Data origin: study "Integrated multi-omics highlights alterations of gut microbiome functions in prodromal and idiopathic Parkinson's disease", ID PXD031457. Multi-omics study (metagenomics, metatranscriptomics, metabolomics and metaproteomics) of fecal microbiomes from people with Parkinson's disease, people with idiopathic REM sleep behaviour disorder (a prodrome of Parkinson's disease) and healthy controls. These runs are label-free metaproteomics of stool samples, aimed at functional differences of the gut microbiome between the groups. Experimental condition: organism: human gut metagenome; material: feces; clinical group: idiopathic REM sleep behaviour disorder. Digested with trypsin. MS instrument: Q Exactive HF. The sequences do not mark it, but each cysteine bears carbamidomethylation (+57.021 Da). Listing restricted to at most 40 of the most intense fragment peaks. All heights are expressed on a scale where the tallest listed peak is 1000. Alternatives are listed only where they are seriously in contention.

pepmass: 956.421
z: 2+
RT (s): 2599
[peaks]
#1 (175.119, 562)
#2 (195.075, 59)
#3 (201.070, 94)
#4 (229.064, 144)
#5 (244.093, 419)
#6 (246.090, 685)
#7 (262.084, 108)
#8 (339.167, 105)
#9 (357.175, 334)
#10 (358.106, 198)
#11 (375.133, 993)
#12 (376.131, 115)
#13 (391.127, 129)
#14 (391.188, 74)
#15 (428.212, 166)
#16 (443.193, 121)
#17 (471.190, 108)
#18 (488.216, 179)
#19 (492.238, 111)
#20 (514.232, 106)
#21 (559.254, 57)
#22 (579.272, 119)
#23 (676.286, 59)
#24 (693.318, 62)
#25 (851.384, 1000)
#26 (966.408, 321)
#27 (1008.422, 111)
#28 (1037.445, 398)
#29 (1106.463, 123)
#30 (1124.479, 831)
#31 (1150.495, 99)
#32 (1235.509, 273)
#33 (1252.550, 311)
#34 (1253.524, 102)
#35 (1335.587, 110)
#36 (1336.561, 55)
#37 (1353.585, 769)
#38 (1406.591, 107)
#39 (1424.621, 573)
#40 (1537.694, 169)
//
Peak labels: 175.12 -> y1, 492.24 -> y4, 579.27 -> y5, 693.32 -> y6, 851.38 -> y8, 966.41 -> y9, 1037.45 -> y10, 1124.48 -> y11, 1252.55 -> y12, 1353.59 -> y13, 1424.62 -> y14, 1537.69 -> y15, 246.09 -> b2, 375.13 -> b3, 488.22 -> b4, 559.25 -> b5, 676.29 -> y6-NH3, 1106.46 -> y11-H2O, 1235.51 -> y12-NH3, 1335.59 -> y13-H2O, 1336.56 -> y13-NH3, 229.06 -> b2-NH3, 358.11 -> b3-NH3, 471.19 -> b4-NH3, 244.09 -> internal-NE, 339.17 -> internal-NEL-H2O, 357.18 -> internal-NEL, 428.21 -> internal-NELA
Suggested sequence: MNELATQSAN[+0.9840]GTNSTTDR, 99%
Elemental formula: C73H122N24O34S | Monoisotopic mass: 1910.8276 Da | Intensity explained: 88% | Cleavages seen: 13 of 17 | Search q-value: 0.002 | Order not shown by the fragments: M1-N2, G11-T12, T15-D17